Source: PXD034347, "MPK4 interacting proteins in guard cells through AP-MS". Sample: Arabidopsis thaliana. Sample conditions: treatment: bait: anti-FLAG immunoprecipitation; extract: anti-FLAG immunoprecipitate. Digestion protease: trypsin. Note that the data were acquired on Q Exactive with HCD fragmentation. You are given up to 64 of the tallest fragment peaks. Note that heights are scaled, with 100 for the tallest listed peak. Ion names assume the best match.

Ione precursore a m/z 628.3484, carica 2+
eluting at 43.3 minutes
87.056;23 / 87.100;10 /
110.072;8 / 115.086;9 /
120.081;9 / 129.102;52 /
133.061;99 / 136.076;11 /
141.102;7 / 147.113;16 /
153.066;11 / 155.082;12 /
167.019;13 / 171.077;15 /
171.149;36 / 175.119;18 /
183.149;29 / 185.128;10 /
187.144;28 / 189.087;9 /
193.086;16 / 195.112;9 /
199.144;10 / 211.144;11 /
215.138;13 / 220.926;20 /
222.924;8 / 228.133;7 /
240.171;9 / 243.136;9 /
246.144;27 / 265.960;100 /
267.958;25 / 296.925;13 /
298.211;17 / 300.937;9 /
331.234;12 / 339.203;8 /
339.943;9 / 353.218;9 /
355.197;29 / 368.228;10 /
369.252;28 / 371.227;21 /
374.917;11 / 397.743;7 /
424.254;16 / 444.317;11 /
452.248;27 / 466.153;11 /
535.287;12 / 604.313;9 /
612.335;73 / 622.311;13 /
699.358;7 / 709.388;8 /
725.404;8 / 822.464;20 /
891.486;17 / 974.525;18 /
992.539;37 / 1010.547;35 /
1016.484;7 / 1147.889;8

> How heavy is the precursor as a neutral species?
1254.682 Da, found by subtracting 1.00728 from the m/z and multiplying the difference by 2.

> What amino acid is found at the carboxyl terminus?
Residue: asparagine (N).

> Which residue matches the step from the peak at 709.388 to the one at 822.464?
They sit 113.076 apart, and that matches leucine or isoleucine (L/I) (residue mass 113.084).

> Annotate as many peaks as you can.
y1+ +N at 133.06, y2+ +I at 246.14, b3+ +KLE at 371.23, b6+ +PSG at 612.34, b7+ +P at 709.39, b7++ at 355.20, b8+ +I at 822.46, b10+ +ST at 1010.55, y2-H2O+ at 228.13, b3-H2O+ at 353.22, b9-H2O+ at 891.49, b10-H2O+ at 992.54, internal-PSGPI at 452.25, immonium N at 87.06

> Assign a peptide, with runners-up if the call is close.
1. KLEPSGPISTIN (very strong, 99%)